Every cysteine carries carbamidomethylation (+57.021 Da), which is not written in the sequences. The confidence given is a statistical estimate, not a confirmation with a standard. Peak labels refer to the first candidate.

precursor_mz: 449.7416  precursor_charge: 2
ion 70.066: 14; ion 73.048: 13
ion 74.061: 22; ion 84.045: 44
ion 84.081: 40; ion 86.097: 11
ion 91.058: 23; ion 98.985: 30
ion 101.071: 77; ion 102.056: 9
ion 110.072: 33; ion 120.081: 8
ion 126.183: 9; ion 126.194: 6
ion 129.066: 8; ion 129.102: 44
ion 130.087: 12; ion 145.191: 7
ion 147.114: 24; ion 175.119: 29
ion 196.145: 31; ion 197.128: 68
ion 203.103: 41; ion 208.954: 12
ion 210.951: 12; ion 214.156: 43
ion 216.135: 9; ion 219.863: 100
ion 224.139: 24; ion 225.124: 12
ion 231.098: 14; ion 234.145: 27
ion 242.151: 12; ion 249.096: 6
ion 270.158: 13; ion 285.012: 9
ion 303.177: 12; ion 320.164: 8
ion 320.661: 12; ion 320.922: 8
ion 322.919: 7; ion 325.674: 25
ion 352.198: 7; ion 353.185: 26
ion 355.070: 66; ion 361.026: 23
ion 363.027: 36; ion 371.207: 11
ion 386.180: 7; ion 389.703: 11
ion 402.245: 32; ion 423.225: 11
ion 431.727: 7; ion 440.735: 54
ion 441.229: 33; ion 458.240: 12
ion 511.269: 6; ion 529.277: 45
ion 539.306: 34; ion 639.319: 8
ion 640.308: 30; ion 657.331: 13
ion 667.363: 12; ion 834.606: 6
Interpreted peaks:
  147.114 y1+ +K
  234.145 y2+ +S
  371.207 y3+ +H
  458.240 y4+ +S
  529.277 y5+ +A
  657.331 y6+ +Q
  242.151 b2+ +QL
  129.102 y1-H2O+
  130.087 y1-NH3+
  216.135 y2-H2O+
  511.269 y5-H2O+
  639.319 y6-H2O+
  640.308 y6-NH3+
  320.164 y6-H2O++
  320.661 y6-NH3++
  224.139 b2-H2O+
  225.124 b2-NH3+
  352.198 b3-H2O+
  353.185 b3-NH3+
  101.071 a1+
  214.156 a2+
  440.735 p-H2O++
  441.229 p-NH3++
  84.045 imm Q-NH3
  84.081 imm K-NH3
  86.097 imm L/I
  110.072 imm H
Hits: {"QLQASHSK": 0.99}
Modified residues: none | Error: +2.0 ppm | Matched intensity: 46% | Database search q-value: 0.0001 | Source protein: Limpet, isoform K (Lmpt, Q7KUQ6) | Position in protein: 359-366 | Organism: Drosophila melanogaster | Observed mass: 897.469 Da | Stretches of unproven order: Q1-L2

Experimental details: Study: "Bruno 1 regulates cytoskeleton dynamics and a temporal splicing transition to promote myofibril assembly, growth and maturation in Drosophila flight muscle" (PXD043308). The biological source of the sample is Drosophila melanogaster. Sample conditions: material: flight muscle. The peptides come from proteins digested with trypsin. Instrument and fragmentation method: Q Exactive HF, HCD.